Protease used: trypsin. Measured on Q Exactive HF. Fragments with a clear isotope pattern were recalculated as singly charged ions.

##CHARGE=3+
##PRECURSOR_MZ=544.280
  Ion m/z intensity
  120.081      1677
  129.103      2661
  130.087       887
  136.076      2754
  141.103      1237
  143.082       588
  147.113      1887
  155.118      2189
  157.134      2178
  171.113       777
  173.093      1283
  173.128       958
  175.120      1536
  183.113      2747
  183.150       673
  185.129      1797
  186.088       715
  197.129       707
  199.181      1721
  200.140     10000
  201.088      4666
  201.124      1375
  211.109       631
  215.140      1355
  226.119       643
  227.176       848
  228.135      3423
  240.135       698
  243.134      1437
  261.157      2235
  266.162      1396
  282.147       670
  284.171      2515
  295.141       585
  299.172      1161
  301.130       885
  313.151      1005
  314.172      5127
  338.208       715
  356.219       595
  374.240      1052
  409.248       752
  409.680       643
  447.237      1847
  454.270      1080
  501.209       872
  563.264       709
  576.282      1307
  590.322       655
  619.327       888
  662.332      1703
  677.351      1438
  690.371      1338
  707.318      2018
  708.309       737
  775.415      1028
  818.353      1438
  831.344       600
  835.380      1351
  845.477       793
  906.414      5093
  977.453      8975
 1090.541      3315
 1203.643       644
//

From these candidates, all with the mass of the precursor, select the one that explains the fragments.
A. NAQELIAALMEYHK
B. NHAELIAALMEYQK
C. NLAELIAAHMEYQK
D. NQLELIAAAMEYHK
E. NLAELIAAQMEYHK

It is E, NLAELIAAQMEYHK.

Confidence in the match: confident, 99%
Interpreted peaks: 129.103 -> y1-18 | 130.087 -> y1-17 | 136.076 -> imm(Y) | 143.082 -> internal AA | 147.113 -> y1 | 157.134 -> internal LA-28 | 173.093 -> internal AE-28 | 185.129 -> internal LA | 199.181 -> internal LI-28 | 200.140 -> a2 | 201.088 -> internal AE | 211.109 -> b2-17 | 215.140 -> internal EL-28 | 227.176 -> internal LI | 228.135 -> b2 | 243.134 -> internal EL | 266.162 -> y2-18 | 282.147 -> b3-17 | 284.171 -> y2 | 299.172 -> b3 | 301.130 -> internal YH | 314.172 -> internal LAE | 338.208 -> internal ELI-18 | 356.219 -> internal ELI | 409.680 -> y6-17^2+ | 447.237 -> y3 | 576.282 -> y4 | 707.318 -> y5 | 818.353 -> y6-17 | 835.380 -> y6 | 906.414 -> y7 | 977.453 -> y8 | 1090.541 -> y9